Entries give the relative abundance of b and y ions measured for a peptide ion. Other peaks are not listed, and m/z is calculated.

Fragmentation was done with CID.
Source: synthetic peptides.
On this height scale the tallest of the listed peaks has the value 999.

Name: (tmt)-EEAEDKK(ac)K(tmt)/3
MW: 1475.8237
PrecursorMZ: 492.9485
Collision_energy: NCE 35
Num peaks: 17
188.642 10 y1^2
273.694 180 y2^2
337.742 889 y3^2
359.213 130 b1
376.276 999 y1
395.255 899 y4^2
459.777 70 y5^2
466.232 70 b6^2
488.255 90 b2
546.381 939 y2
551.285 300 b7^2
559.292 230 b3
674.476 250 y3
688.335 649 b4
789.503 40 y4
803.362 619 b5
931.457 130 b6

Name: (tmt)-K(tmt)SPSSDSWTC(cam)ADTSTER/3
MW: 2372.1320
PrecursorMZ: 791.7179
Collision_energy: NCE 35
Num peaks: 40
294.218 20 b1^2
337.734 40 b2^2
354.662 10 y6^2
405.209 10 y3
429.776 30 b4^2
473.292 50 b5^2
492.241 30 y4
530.806 999 b6^2
574.322 240 b7^2
587.428 50 b1
593.289 480 y5
613.759 20 y10^2
667.361 210 b8^2
674.460 50 b2
708.316 210 y6
714.788 20 y12^2
717.885 190 b9^2
758.304 50 y13^2
771.513 170 b3
779.353 230 y7
797.900 50 b10^2
833.419 90 b11^2
850.347 20 y15^2
858.545 20 b4
890.932 779 b12^2
939.384 190 y8
941.456 80 b13^2
945.577 10 b5
984.972 40 b14^2
1035.496 10 b15^2
1040.431 200 y9
1060.604 70 b6
1100.017 110 b16^2
1147.636 30 b7
1226.511 50 y10
1313.543 200 y11
1333.715 30 b8
1428.570 30 y12
1515.602 10 y13
1699.686 10 y15

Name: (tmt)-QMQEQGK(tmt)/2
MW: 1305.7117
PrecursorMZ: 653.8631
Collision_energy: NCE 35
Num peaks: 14
358.229 689 b1
376.276 440 y1
409.732 60 y5^2
433.297 370 y2
475.252 30 y6^2
489.269 360 b2
561.356 589 y3
617.328 569 b3
690.398 490 y4
746.370 639 b4
818.457 380 y5
874.429 270 b5
931.451 210 b6
949.497 999 y6

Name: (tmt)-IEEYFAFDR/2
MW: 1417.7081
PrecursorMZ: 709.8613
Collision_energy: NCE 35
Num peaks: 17
254.629 20 y4^2
290.146 20 y2
343.254 180 b1
437.214 40 y3
472.297 300 b2
474.217 20 y7^2
508.251 80 y4
601.339 440 b3
655.320 100 y5
764.403 430 b4
818.383 480 y6
911.471 480 b5
947.426 360 y7
982.508 599 b6
1076.468 490 y8
1129.577 170 b7
1244.604 999 b8

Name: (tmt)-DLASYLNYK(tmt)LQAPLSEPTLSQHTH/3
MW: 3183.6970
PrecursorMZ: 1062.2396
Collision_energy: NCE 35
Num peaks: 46
345.197 70 b1
394.183 20 y3
458.281 60 b2
529.318 80 b3
609.274 60 y5
616.350 50 b4
722.358 30 y6
763.935 250 b9^2
779.414 80 b5
820.477 250 b10^2
823.406 10 y7
829.928 30 y15^2
884.506 669 b11^2
892.498 100 b6
920.458 999 y8
968.551 80 b13^2
1006.541 100 b7
1008.557 60 y16^2
1025.093 210 b14^2
1068.609 100 b15^2
1090.089 20 y17^2
1133.130 470 b16^2
1136.533 60 y10
1147.111 70 y18^2
1169.604 70 b8
1181.657 20 b17^2
1203.653 50 y19^2
1232.180 80 b18^2
1249.617 20 y11
1285.184 20 y20^2
1288.722 170 b19^2
1328.700 170 y21^2
1332.238 70 b20^2
1346.670 360 y12
1364.219 30 y22^2
1396.268 240 b21^2
1417.707 130 y13
1420.761 80 y23^2
1464.797 60 b22^2
1515.321 120 b23^2
1526.862 30 b9
1545.766 10 y14
1639.946 40 b10
1658.850 40 y15
1768.005 50 b11
1839.042 90 b12

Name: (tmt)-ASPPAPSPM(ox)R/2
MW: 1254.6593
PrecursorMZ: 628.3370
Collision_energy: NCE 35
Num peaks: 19
301.207 539 b1
302.150 30 y5^2
337.668 130 y6^2
386.195 20 y7^2
388.239 989 b2
419.207 50 y3
434.721 80 y8^2
485.292 30 b3
506.239 30 y4
582.345 250 b4
603.292 190 y5
653.382 589 b5
674.329 20 y6
750.435 10 b6
771.382 130 y7
837.467 559 b7
868.435 999 y8
955.467 440 y9
1081.555 100 b9

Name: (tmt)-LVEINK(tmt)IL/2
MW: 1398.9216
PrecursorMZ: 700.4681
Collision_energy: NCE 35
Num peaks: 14
343.254 280 b1
415.289 20 y5^2
442.323 190 b2
529.345 70 y7^2
571.365 360 b3
578.379 829 b6^2
602.444 80 y3
634.921 999 b7^2
684.449 150 b4
716.487 180 y4
798.492 80 b5
829.571 270 y5
958.613 310 y6
1057.682 390 y7

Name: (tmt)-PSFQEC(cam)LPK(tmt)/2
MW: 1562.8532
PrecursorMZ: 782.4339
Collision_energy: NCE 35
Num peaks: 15
376.276 150 y1
414.255 100 b2
473.328 999 y2
561.323 160 b3
586.413 90 y3
689.382 200 b4
746.443 310 y4
818.425 240 b5
875.486 130 y5
978.455 350 b6
1003.544 140 y6
1091.539 599 b7
1150.613 110 y7
1188.592 40 b8
1237.645 50 y8

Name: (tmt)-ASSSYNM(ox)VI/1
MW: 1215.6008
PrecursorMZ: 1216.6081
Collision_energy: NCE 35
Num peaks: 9
388.239 30 b2
475.271 60 b3
562.303 110 b4
725.367 220 b5
742.344 20 y6
839.410 380 b6
916.408 30 y8
986.445 480 b7
1085.513 999 b8

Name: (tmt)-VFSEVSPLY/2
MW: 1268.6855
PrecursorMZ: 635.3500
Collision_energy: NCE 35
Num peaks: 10
295.165 20 y2
329.239 10 b1
392.218 679 y3
476.307 10 b2
479.250 589 y4
578.318 30 y5
692.382 40 b4
791.450 290 b5
878.482 999 b6
1088.619 80 b8

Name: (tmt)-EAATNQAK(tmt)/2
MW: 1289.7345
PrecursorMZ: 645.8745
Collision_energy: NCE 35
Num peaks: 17
345.211 13 y4^2
359.213 658 b1
376.276 594 y1
430.250 746 b2
431.253 139 y6^2
447.313 544 y2
466.772 51 y7^2
501.287 847 b3
575.371 341 y3
602.335 658 b4
689.414 468 y4
716.378 367 b5
790.462 721 y5
844.436 632 b6
861.499 809 y6
915.473 582 b7
932.536 999 y7

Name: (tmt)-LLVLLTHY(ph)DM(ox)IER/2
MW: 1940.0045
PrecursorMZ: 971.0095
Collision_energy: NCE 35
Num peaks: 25
343.254 60 b1
456.338 110 b2
555.407 130 b3
564.281 50 y4
668.491 160 b4
679.308 10 y5
689.373 10 b9^2
743.344 10 y11^2
762.890 10 b10^2
781.575 140 b5
799.886 20 y12^2
819.432 10 b11^2
882.623 90 b6
883.954 60 b12^2
922.338 999 y6
1019.681 20 b7
1059.396 70 y7
1160.444 100 y8
1262.711 20 b8
1273.528 50 y9
1377.738 120 b9
1386.612 60 y10
1485.681 40 y11
1598.765 30 y12
1766.900 30 b12

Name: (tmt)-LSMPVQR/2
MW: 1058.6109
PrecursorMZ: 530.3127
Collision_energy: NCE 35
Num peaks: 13
175.119 609 y1
303.178 50 y2
315.673 290 y5^2
343.254 639 b1
402.246 60 y3
430.286 320 b2
499.299 370 y4
561.327 979 b3
630.339 190 y5
658.380 80 b4
717.371 999 y6
757.448 869 b5
885.507 709 b6

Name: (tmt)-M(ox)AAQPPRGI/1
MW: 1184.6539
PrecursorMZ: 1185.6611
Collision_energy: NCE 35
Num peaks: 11
442.277 10 y4
448.243 70 b2
519.280 80 b3
539.330 759 y5
647.338 739 b4
667.389 300 y6
738.426 260 y7
744.391 20 b5
809.463 699 y8
997.545 999 b7
1054.567 310 b8